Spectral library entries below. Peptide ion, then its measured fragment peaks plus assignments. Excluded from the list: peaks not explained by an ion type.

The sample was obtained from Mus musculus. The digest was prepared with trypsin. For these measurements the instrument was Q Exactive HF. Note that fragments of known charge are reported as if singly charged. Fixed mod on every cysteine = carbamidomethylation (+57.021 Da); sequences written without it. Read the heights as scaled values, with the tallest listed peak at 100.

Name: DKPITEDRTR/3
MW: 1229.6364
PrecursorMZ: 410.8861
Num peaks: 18
112.0875 2 immonium R-NH3
175.1193 6 y1
183.1494 11 internal-PI-CO
211.1445 2 internal-PI
216.6377 1 y3++
226.1189 16 b2-H2O
227.1028 3 b2-NH3
244.1296 3 b2
274.1512 4 y4++
276.1668 1 y2
329.8456 5 y8+++
389.1965 8 y6++
432.2683 4 y3
556.2619 1 internal-PITED
759.3735 1 y6-H2O
760.3591 5 y6-NH3
890.4697 11 y7
987.5226 100 y8
Reliability: 0.99

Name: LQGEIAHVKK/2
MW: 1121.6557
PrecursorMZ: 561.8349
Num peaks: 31
102.0557 2 immonium E
110.0720 9 immonium H
129.1027 24 y1-H2O
130.0868 8 y1-NH3
147.1133 18 y1
209.1040 2 internal-AH
214.1555 3 a2
225.1240 28 b2-NH3
242.1505 33 b2
257.1979 2 y2-H2O
275.2086 11 y2
299.1725 3 b3
308.1728 3 internal-AHV
315.1304 2 internal-QGE
322.1883 1 internal-IAH
374.2773 3 y3
421.2573 2 internal-IAHV
428.2153 1 b4
496.2892 21 y9-H2O++
496.7802 18 y9-NH3++
505.2943 3 y9++
511.3367 11 y4
582.3741 17 y5
695.4573 8 y6
721.4030 2 a7
749.3963 2 b7
824.5019 3 y7
848.4623 1 b8
881.5226 100 y8
992.5523 9 y9-NH3
1122.6669 18 precursor
Reliability: 0.99

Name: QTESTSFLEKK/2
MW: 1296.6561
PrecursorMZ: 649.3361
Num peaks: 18
101.0714 9 a1
102.0554 30 immonium E
129.1024 100 y1-H2O
130.0863 20 y1-NH3
147.1127 48 y1
202.1185 6 a2
212.1030 9 b2-H2O
213.0869 14 b2-NH3
230.1135 12 b2
275.2076 63 y2
341.1454 15 b3-H2O
342.1293 14 b3-NH3
404.2501 7 y3
517.3347 5 y4
751.4332 23 y6
852.4835 15 y7
939.5142 21 y8
1068.5549 27 y9
Reliability: 0.99

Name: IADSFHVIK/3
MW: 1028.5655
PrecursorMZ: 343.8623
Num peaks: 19
110.0716 56 immonium H
120.0810 85 immonium F
129.1024 68 y1-H2O
130.0863 100 y1-NH3
147.1128 89 y1
157.1335 51 a2
185.1284 16 b2
260.1968 30 y2
274.1031 7 internal-ADS
359.2645 23 y3
365.7161 23 y6++
372.1665 53 internal-SFH
384.2021 21 internal-FHV
471.2349 29 internal-SFHV
487.1927 23 internal-DSFH
496.3237 37 y4
643.3929 26 y5
730.4235 34 y6
845.4512 20 y7
Reliability: 0.99